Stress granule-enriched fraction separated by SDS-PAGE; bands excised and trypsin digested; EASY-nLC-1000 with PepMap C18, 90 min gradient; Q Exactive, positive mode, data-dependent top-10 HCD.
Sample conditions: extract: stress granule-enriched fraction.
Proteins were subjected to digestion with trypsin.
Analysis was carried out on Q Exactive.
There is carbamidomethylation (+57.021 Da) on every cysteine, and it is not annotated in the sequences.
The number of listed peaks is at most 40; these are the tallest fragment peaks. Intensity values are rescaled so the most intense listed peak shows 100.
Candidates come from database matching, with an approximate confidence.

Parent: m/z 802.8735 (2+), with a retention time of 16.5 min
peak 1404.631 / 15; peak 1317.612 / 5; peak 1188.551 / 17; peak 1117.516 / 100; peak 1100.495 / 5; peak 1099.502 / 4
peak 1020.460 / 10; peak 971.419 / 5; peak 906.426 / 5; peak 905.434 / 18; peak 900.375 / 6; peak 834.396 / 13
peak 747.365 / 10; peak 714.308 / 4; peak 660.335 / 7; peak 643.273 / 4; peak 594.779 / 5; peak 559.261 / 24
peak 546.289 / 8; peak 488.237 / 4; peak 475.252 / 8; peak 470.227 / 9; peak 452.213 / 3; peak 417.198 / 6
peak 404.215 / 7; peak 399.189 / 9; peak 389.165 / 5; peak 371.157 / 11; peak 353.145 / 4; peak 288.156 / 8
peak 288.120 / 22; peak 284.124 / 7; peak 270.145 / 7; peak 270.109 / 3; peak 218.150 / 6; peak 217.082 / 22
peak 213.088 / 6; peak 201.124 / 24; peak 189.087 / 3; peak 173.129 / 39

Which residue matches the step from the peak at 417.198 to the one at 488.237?
A gap of 71.039 fits alanine (A), residue mass 71.037.

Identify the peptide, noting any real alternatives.
TVSEAPDASSNAAGEAK
Conf.: very high

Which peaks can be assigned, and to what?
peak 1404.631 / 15 y15; peak 1317.612 / 5 ?; peak 1188.551 / 17 y13; peak 1117.516 / 100 y12; peak 1100.495 / 5 y12-NH3; peak 1099.502 / 4 y12-H2O
peak 1020.460 / 10 y11; peak 971.419 / 5 ?; peak 906.426 / 5 ?; peak 905.434 / 18 y10; peak 900.375 / 6 ?; peak 834.396 / 13 y9
peak 747.365 / 10 y8; peak 714.308 / 4 ?; peak 660.335 / 7 y7; peak 643.273 / 4 ?; peak 594.779 / 5 y13++; peak 559.261 / 24 y12++
peak 546.289 / 8 y6; peak 488.237 / 4 b5; peak 475.252 / 8 y5; peak 470.227 / 9 b5-H2O; peak 452.213 / 3 ?; peak 417.198 / 6 b4
peak 404.215 / 7 y4; peak 399.189 / 9 b4-H2O; peak 389.165 / 5 ?; peak 371.157 / 11 internal PDAS; peak 353.145 / 4 ?; peak 288.156 / 8 b3
peak 288.120 / 22 internal SEA; peak 284.124 / 7 internal APD; peak 270.145 / 7 b3-H2O; peak 270.109 / 3 internal SEA-H2O; peak 218.150 / 6 y2; peak 217.082 / 22 internal SE
peak 213.088 / 6 internal PD; peak 201.124 / 24 b2; peak 189.087 / 3 internal SE-CO; peak 173.129 / 39 a2

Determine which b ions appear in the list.
b2, b3, b4 and b5.

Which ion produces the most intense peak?
The peak at m/z 1117.516 belongs to y12, i.e. the last 12 residues (PDASSNAAGEAK), charge 1+.

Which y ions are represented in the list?
y2, y4, y5, y6, y7, y8, y9, y10, y11, y12, y13 and y15.

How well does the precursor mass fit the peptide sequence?
m/z (calc) = 802.8736; error = -0.1 ppm.